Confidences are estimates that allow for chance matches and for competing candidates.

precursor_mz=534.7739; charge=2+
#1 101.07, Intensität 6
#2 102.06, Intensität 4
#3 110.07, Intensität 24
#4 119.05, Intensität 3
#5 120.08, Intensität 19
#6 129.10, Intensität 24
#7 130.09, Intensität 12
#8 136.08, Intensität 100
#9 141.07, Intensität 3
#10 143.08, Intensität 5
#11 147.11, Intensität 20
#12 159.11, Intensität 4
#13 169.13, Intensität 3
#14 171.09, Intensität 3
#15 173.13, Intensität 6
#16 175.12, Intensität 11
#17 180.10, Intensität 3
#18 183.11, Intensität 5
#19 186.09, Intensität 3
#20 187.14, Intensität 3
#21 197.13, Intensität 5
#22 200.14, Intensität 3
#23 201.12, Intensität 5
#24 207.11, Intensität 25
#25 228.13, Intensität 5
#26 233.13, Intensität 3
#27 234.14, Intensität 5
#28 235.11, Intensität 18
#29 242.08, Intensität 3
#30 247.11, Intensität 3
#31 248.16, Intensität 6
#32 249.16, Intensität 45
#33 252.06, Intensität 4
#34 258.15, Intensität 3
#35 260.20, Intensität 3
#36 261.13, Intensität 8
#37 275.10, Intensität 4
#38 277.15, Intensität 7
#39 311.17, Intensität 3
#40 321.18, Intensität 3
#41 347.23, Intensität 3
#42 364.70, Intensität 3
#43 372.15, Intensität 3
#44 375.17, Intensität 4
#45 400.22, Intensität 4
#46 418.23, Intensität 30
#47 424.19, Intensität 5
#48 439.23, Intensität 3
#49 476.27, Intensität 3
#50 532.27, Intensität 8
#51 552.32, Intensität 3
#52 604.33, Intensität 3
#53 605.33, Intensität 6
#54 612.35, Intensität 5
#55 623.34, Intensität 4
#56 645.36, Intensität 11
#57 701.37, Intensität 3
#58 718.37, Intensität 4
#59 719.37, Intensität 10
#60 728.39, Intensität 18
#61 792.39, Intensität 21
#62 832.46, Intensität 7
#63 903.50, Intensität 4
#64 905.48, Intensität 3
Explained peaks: 136.08 -> imm. Y | 249.16 -> a2 | 418.23 -> y4 | 129.10 -> y1-H2O | 792.39 -> y7 | 147.11 -> y1 | 728.39 -> y7-CH4SO | 130.09 -> y1-NH3 | 645.36 -> y6 | 532.27 -> y5 | 261.13 -> int IM[Oxidation] | 277.15 -> b2 | 424.19 -> b3 | 228.13 -> int LN | 234.14 -> y2 | 375.17 -> int M[Oxidation]LN | 400.22 -> y4-H2O | 200.14 -> int LN-CO | 233.13 -> int IM[Oxidation]-CO | 321.18 -> y3 | 905.48 -> y8
Best candidate: YIM[Oxidation]LNPSSK (99%)
Precursor error: +1.0 ppm; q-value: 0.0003; Observed mass: 1067.533 Da

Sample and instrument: Taxon: Drosophila melanogaster. Protease used: trypsin. MS/MS on Q Exactive, fragmentation by HCD.